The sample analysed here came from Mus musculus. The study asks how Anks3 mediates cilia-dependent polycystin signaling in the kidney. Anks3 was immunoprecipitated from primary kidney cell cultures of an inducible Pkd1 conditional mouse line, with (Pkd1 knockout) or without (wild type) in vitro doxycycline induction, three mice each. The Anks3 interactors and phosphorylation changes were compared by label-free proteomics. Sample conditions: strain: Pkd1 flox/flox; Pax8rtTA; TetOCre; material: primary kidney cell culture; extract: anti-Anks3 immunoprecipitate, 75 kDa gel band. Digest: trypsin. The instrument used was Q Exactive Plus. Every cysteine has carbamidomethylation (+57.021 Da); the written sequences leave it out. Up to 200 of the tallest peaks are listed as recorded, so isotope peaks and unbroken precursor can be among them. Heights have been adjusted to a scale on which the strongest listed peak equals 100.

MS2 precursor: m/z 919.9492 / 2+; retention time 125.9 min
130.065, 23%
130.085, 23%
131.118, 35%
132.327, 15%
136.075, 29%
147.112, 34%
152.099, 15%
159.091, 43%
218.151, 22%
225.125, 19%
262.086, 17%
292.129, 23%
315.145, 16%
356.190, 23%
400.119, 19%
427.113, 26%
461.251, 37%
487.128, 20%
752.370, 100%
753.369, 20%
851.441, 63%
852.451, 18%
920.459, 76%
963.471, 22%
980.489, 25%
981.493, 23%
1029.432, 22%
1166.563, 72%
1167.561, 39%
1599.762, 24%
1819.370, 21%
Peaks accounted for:
y1+	147.11
y3+	461.25
y5+	752.37
y6+	851.44
y7+	980.49
y8+	1166.56
b3+	356.19
y1-NH3+	130.09
y7-NH3+	963.47
b2-NH3+	225.13
NM[+15.9949] internal	262.09
YQ internal	292.13
QW internal	315.15
immonium Y	136.08
immonium W	159.09
y5+ 13C	753.37
y6+ 13C	852.45
y7+ 13C	981.49
y8+ 13C	1167.56
Suggested sequence: IQNM[+15.9949]GLWEVYQWQK
Reliability: secure, 99%
Other candidates: none
PTMs: oxidation on M4; Theoretical neutral mass: 1837.8821 Da; Precursor mass error: +0.9 ppm; Bond coverage: 7 of 13; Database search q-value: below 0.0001; Organism: Mus musculus; Neutral mass: 1837.884 Da; Stretches of unproven order: I1-N3, M4-L6, Y10-Q11, W12-Q13